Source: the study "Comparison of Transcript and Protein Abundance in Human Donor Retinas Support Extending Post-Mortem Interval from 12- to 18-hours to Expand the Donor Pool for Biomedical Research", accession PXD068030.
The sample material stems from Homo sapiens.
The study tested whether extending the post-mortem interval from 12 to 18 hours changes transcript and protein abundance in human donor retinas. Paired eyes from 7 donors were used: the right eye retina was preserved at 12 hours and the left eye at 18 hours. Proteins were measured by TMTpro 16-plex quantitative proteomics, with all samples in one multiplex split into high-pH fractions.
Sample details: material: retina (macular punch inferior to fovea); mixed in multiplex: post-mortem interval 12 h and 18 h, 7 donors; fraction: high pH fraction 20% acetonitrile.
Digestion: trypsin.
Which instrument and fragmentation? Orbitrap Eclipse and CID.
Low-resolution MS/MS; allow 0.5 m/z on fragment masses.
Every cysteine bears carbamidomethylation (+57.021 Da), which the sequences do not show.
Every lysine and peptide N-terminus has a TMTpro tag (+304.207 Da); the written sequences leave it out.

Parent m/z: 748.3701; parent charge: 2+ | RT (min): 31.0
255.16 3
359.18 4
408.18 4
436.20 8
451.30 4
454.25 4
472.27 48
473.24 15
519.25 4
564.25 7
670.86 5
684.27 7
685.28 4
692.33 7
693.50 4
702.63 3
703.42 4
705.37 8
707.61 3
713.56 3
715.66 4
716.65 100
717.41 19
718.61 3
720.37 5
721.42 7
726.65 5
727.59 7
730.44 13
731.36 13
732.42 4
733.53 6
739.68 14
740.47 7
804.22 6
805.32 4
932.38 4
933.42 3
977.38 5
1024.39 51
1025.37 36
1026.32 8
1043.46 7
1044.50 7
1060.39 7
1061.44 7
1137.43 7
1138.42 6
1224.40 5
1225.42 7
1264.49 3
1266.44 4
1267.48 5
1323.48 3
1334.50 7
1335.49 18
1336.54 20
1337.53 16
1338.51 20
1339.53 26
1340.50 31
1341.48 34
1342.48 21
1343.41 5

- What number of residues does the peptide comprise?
  It contains 10 residues.

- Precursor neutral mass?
  1494.726 Da, which is the difference m/z − 1.00728 multiplied by 2.

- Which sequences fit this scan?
  MQQGCDISPR
Reliability: 99%

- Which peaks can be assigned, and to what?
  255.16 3 y2-NH3
359.18 4 y3
408.18 4 a1
436.20 8 b1
451.30 4 none
454.25 4 y4-H2O
472.27 48 y4
473.24 15 y4 iso1
519.25 4 none
564.25 7 b2
670.86 5 none
684.27 7 none
685.28 4 none
692.33 7 b3
693.50 4 b3 iso1
702.63 3 none
703.42 4 none
705.37 8 none
707.61 3 none
713.56 3 none
715.66 4 none
716.65 100 none
717.41 19 none
718.61 3 none
720.37 5 none
721.42 7 a4
726.65 5 none
727.59 7 none
730.44 13 none
731.36 13 b4-H2O
732.42 4 none
733.53 6 none
739.68 14 none
740.47 7 none
804.22 6 y7
805.32 4 y7 iso1
932.38 4 y8
933.42 3 none
977.38 5 none
1024.39 51 b6
1025.37 36 b6 iso1
1026.32 8 none
1043.46 7 y9-NH3
1044.50 7 none
1060.39 7 y9
1061.44 7 none
1137.43 7 b7
1138.42 6 b7 iso1
1224.40 5 b8
1225.42 7 none
1264.49 3 none
1266.44 4 none
1267.48 5 none
1323.48 3 none
1334.50 7 none
1335.49 18 none
1336.54 20 none
1337.53 16 none
1338.51 20 none
1339.53 26 none
1340.50 31 none
1341.48 34 none
1342.48 21 none
1343.41 5 none

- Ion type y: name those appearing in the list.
  y3, y4, y7, y8 and y9.